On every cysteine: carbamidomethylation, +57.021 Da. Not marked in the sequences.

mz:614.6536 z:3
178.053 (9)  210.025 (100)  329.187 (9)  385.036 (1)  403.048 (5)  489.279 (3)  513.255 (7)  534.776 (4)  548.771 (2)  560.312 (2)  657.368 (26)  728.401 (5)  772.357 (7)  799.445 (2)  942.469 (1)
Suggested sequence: QRVESGDLGTAAPAAGSVR 90%
Modifications: none | Theoretical neutral mass: 1840.9391 Da | Explained intensity: 35% | Cleavages seen: 7 of 18 | From protein: phosphomannomutase (cpsG, Q88LZ9) | Observed mass: 1840.939 Da | Order taken from the database: Q1-D7, L8-G9, A15-R19
Marked peaks: 329.187 -> y7^2, 489.279 -> y5, 513.255 -> b10-18^2, 548.771 -> b11-18^2, 560.312 -> y6, 657.368 -> y7, 728.401 -> y8, 772.357 -> b7, 799.445 -> y9, 942.469 -> b9

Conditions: The specimen is from Pseudomonas putida KT2440. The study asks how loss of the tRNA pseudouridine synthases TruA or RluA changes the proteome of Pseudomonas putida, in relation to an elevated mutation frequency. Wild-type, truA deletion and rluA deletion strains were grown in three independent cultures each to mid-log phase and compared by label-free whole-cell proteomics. Sample details: strain: PaW85 (KT2440 isogenic); material: whole cells; genotype: wild type; medium: M9 glucose + casamino acids; time: mid-log phase. Protease used: trypsin. The instrument used was LTQ Orbitrap XL.